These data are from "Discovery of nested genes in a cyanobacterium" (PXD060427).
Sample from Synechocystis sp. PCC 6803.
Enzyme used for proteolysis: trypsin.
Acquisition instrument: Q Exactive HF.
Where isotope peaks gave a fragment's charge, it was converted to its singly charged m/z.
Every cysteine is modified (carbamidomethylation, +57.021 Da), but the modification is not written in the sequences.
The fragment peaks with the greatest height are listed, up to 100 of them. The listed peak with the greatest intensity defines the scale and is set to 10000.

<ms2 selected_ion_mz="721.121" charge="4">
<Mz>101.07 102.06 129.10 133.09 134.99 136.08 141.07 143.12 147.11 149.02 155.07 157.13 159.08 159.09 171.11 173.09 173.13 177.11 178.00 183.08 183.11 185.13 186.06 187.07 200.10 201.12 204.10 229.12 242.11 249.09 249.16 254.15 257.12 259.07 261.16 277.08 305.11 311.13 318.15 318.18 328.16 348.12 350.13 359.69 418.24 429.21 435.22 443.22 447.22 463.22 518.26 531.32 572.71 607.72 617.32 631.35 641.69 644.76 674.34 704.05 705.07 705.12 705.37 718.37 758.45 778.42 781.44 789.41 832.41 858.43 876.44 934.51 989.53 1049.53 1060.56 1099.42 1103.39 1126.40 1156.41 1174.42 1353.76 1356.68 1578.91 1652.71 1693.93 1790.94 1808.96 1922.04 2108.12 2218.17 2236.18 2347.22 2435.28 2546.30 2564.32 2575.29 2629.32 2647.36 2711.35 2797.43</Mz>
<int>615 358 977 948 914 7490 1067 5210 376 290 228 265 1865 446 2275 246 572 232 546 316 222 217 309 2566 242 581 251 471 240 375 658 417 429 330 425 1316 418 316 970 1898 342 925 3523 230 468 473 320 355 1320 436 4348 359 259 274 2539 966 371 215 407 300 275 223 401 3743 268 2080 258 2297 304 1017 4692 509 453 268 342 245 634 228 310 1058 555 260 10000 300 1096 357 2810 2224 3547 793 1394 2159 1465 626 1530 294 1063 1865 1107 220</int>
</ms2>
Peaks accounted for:
418.24  y4
531.32  y5
758.45  y7
1353.76  y12
1578.91  y14
1693.93  y15
1808.96  y16
1922.04  y17
2108.12  y18
2236.18  y19
2435.28  y21
2564.32  y22
2711.35  y23
171.11  b2
318.15  b3
781.44  y14-NH3(2+)
1790.94  y16-H2O
2218.17  y19-H2O
2347.22  y20-NH3
2647.36  y23-CH4SO
254.15  b3-CH4SO
143.12  a2
705.12  precursor-CH4SO(4+)
328.16  internal-AQQ
348.12  internal-M[+15.9949]EA
101.07  immonium Q
102.06  immonium E
159.09  immonium W
705.37  precursor-CH4SO(4+) M+1
Candidate peptides:
  GIM[+15.9949]EAQQWIDDPKNRPEVVQIVSGR	99%
Calculated mass: 2880.4552 Da
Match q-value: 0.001